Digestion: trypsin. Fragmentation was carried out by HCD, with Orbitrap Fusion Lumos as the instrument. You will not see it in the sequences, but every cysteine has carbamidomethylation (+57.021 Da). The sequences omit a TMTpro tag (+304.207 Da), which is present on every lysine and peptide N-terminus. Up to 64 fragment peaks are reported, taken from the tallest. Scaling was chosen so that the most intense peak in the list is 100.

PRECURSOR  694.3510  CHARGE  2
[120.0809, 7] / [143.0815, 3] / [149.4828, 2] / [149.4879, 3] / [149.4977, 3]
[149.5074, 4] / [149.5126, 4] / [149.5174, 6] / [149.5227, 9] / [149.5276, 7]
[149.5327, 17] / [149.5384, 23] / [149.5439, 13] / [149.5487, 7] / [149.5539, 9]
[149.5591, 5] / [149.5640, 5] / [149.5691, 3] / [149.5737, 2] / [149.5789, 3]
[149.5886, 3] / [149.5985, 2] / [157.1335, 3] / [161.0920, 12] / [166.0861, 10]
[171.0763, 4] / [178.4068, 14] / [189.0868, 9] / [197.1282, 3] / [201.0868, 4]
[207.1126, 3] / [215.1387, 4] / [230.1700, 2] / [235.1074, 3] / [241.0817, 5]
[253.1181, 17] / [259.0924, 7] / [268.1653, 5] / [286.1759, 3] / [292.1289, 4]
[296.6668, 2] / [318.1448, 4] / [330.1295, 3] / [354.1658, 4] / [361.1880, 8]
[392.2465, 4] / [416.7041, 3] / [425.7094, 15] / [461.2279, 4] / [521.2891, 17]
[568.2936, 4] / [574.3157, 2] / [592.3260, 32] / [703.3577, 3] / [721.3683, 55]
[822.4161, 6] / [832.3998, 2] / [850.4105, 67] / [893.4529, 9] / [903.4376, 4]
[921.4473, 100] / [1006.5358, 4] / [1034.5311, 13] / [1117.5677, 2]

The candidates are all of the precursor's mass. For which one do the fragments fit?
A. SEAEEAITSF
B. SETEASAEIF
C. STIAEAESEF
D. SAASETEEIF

Which one? A, SEAEEAITSF. Match counts for b and y ions: 10 for A, 4 for B, 3 for C and 2 for D.

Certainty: 99%
Ion assignments:
921.4473	b6
850.4105	b5
721.3683	b4
592.3260	b3
521.2891	b2
253.1181	y2
1034.5311	b7
161.0920	int(TS-CO)
166.0861	y1
189.0868	int(TS)
893.4529	a6
259.0924	int(EE)
120.0809	imm. F
822.4161	a5
268.1653	int(AIT-H2O)
241.0817	int(EE-H2O)
215.1387	int(IT)
201.0868	int(EA)
171.0763	int(TS-H2O)
1006.5358	a7
392.2465	b1
903.4376	b6-H2O
354.1658	y3
703.3577	b4-H2O
197.1282	int(IT-H2O)
286.1759	int(AIT)
235.1074	y2-H2O
330.1295	int(EAE)
574.3157	b3-H2O
832.3998	b5-H2O
1117.5677	b8-H2O